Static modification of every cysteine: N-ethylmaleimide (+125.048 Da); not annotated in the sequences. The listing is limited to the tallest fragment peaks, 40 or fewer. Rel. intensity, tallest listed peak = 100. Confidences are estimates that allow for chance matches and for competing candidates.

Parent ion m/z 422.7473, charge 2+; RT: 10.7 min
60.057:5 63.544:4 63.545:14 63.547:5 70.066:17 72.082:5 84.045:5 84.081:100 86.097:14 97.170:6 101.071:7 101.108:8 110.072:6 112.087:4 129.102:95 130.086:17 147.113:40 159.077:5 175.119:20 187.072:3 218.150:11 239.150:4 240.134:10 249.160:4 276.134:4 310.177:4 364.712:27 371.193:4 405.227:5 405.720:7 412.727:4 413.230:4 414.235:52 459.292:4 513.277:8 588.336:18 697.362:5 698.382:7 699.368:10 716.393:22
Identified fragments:
147.11 y1
218.15 y2
459.29 y4
588.34 y5
716.39 y6
698.38 b6
129.10 y1-H2O
130.09 y1-NH3
699.37 y6-NH3
239.15 b2-H2O
240.13 b2-NH3
101.11 a1
414.24 parent-NH3^2
371.19 internal QEL
84.05 immonium E-H2O
84.08 immonium K-NH3
86.10 immonium L/I
101.07 immonium Q
Sequences that fit: {"KQELQAK": "firm, 99%"}
Mods: none
Calculated monoisotopic mass: 843.4814 Da
Precursor mass error: -1.6 ppm
Matched intensity: 72%
Bond coverage: 5 of 6
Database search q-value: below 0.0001
Protein match: Dynein heavy chain, cytoplasmic (Dhc64C, P37276)
Location: 3211-3217
Protein's organism: Drosophila melanogaster
Precursor neutral mass: 843.480 Da

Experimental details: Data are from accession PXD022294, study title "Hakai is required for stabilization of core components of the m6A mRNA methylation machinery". organism=Drosophila melanogaster. Sample conditions: strain: S2R+; material: cells; genotype: control knockdown (lacZ dsRNA). Proteins were subjected to digestion with trypsin. The mass spectrometer used was Q Exactive Plus, with HCD as the fragmentation method.